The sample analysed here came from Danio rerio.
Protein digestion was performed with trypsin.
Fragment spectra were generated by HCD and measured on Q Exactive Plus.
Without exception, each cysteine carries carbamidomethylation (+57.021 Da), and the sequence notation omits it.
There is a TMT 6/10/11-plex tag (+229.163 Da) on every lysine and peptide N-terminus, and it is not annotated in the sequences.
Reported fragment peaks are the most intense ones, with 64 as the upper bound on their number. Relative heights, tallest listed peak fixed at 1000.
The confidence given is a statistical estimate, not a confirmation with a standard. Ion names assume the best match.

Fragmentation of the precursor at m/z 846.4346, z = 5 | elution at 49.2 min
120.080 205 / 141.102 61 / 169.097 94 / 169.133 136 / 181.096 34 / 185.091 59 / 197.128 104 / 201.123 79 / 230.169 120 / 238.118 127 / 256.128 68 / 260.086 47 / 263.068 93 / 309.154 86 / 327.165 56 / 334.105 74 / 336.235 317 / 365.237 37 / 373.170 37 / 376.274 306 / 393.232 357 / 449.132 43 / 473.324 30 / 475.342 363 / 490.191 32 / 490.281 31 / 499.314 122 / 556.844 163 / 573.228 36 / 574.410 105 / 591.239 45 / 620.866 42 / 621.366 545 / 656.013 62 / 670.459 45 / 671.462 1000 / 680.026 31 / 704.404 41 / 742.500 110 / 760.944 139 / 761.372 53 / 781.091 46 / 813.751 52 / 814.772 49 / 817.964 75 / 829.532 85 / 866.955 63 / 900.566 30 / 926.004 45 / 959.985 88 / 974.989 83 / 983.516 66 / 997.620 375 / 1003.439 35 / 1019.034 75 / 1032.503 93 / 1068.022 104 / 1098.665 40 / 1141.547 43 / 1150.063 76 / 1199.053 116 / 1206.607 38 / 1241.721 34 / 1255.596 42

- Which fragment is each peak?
  376.274 is y1; 475.342 is y2; 574.410 is y3; 671.462 is y4; 336.235 is y4^2+; 742.500 is y5; 829.532 is y6; 900.566 is y7; 997.620 is y8; 499.314 is y8^2+; 1098.665 is y9; 393.232 is b1; 490.281 is b2; 556.844 is b6^2+; 1241.721 is b7; 621.366 is b7^2+; 866.955 is b11^2+; 974.989 is b13^2+; 1032.503 is b14^2+; 1068.022 is b15^2+; 1141.547 is b16^2+; 1199.053 is b17^2+; 1255.596 is b18^2+; 704.404 is b9-98^2+; 760.944 is b10-98^2+; 817.964 is b11-98^2+; 926.004 is b13-98^2+; 983.516 is b14-98^2+; 1019.034 is b15-98^2+; 1150.063 is b17-98^2+; 1206.607 is b18-98^2+; 365.237 is a1; 141.102 is int(PA-28); 169.097 is int(PA); 169.133 is int(PV-28); 197.128 is int(PV); 201.123 is int(LS); 238.118 is int(PAS-18); 256.128 is int(PAS); 260.086 is int(SGD); 263.068 is int(M[+15.9949]D); 327.165 is int(PASA); 334.105 is int(DAM[+15.9949]); 373.170 is int(LSGD); 449.132 is int(DDAM[+15.9949]); 120.080 is immonium F; 230.169 is tag ion

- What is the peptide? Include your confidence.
  1. YPPPAKEPS[+79.9663]LNTDDAM[+15.9949]DILSGDFTTPASAPVVK, firm, 99%

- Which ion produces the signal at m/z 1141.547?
  m/z: 1141.547 | Ion: b16^2+ | Description: the first 16 residues (YPPPAKEPSLNTDDAM), charge 2+